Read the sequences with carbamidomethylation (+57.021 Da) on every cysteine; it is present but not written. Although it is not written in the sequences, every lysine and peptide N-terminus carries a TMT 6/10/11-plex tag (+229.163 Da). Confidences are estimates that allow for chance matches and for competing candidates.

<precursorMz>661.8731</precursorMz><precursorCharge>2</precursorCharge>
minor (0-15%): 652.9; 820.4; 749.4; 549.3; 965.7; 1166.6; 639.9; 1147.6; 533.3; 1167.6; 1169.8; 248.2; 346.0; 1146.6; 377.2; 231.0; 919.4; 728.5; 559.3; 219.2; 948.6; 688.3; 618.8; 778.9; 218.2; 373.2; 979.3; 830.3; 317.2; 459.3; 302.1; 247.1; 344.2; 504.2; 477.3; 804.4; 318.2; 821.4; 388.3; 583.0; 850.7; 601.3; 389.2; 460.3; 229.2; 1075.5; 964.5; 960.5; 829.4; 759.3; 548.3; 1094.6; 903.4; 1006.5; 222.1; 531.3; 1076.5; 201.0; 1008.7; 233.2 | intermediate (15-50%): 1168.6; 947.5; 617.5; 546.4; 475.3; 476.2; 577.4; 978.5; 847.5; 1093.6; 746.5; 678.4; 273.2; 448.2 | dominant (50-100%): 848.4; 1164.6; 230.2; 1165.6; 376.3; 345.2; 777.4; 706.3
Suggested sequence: DMTEAAVK
P(correct): 99%
Close rivals: nothing close
Monoisotopic mass: 1321.7317 Da; Share of listed intensity explained: 58%; Bond coverage: 7 of 7; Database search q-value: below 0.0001; Protein match: Alkaline phosphatase (Akp3, F8VQM0); Residues: 309-316; Neutral mass: 1321.732 Da
Peak assignments: 376.3: y1 | 475.3: y2 | 546.4: y3 | 617.5: y4 | 746.5: y5 | 847.5: y6 | 978.5: y7 | 345.2: b1 | 577.4: b3 | 706.3: b4 | 777.4: b5 | 848.4: b6 | 947.5: b7 | 728.5: y5-H2O | 559.3: b3-H2O | 688.3: b4-H2O | 317.2: a1 | 448.2: a2 | 549.3: a3 | 678.4: a4 | 749.4: a5 | 820.4: a6 | 652.9: prec-H2O²⁺ | 377.2: y1 M+1 | 948.6: b7 M+1

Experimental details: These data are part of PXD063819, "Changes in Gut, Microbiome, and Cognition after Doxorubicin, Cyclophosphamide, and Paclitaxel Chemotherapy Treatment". Origin (species): Mus musculus. Protease: trypsin. These spectra were measured on Orbitrap Eclipse. MS2 resolution: low (0.5 m/z tolerance).